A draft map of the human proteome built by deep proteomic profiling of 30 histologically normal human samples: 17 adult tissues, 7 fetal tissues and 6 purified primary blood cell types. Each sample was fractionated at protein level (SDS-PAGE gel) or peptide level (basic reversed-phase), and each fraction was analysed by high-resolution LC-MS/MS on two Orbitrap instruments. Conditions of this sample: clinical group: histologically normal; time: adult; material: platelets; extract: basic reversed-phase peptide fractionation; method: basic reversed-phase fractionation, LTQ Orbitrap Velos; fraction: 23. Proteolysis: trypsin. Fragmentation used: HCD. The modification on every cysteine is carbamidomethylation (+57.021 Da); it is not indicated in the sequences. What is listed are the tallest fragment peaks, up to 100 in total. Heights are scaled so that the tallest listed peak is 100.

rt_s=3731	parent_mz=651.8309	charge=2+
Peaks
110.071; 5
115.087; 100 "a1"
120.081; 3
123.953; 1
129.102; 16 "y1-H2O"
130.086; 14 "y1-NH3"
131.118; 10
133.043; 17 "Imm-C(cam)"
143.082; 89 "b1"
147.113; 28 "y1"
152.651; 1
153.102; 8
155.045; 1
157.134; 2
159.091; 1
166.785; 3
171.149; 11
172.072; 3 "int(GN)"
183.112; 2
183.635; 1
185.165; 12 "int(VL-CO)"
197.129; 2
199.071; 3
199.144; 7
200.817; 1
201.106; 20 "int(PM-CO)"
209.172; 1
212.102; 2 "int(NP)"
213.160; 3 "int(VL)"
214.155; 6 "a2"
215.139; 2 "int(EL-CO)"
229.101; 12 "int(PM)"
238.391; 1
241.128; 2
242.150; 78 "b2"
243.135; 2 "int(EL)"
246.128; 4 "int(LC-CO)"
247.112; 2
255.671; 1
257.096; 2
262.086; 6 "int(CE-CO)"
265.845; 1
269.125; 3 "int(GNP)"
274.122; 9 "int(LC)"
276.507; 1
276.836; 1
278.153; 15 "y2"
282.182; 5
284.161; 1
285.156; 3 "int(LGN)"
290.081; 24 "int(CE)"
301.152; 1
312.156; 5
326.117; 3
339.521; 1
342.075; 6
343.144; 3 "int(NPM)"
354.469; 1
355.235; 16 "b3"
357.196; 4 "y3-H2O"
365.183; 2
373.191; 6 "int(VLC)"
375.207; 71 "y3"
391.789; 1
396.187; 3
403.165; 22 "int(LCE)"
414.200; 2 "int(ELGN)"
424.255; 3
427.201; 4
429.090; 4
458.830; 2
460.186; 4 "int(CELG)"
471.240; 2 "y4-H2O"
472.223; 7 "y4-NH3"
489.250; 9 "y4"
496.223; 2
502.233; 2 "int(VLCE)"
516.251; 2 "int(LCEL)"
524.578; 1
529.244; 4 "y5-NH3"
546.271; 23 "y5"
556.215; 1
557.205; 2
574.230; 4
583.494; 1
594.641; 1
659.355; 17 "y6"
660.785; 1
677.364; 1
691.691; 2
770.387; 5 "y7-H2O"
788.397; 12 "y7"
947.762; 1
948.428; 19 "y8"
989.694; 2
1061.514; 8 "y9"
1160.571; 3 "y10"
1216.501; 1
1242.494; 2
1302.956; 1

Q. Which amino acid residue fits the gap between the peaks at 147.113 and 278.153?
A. With a residue mass of 131.040, methionine (M) matches the gap of 131.040.

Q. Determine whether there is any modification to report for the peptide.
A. Yes. To be listed: carbamylation on the N-terminus.

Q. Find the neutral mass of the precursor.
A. It comes to 1301.647 Da, via (m/z − 1.00728) × 2.

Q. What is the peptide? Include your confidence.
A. [Carbamyl]-VVLCELGNPMK
Reliability: 0.99

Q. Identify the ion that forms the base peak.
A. m/z: 115.087 | Ion: a1 | Description: the first residue (V), charge 1+, minus CO